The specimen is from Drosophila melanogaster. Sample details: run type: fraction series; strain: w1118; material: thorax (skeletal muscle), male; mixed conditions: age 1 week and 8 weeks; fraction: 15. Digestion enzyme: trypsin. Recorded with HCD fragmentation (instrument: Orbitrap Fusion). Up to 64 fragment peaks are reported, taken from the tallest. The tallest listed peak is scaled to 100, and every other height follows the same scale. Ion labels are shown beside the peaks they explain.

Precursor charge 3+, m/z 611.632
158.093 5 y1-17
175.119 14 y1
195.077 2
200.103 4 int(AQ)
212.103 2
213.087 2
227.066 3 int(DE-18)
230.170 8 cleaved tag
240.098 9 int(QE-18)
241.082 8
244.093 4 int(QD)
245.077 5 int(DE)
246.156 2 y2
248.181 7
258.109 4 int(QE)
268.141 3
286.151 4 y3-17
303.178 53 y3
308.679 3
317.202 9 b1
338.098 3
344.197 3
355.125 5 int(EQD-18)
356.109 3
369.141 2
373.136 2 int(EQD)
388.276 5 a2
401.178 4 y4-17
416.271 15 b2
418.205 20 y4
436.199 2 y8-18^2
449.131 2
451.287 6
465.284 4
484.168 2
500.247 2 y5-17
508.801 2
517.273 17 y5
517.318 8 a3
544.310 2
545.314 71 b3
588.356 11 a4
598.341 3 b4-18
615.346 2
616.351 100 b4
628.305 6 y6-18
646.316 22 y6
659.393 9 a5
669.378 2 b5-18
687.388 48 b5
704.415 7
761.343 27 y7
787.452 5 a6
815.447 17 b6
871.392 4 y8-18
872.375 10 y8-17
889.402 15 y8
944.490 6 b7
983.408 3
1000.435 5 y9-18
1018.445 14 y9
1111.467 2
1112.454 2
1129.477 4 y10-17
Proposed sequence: [+229.1629]-SVEAAQEQDEVDGAR
Confidence: secure, 99%
Elemental formula: C71[13C]4H122N21[15N]O31
Bond coverage: 14 of 14
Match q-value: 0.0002
Precursor neutral mass: 1831.874 Da
Order taken from the database: none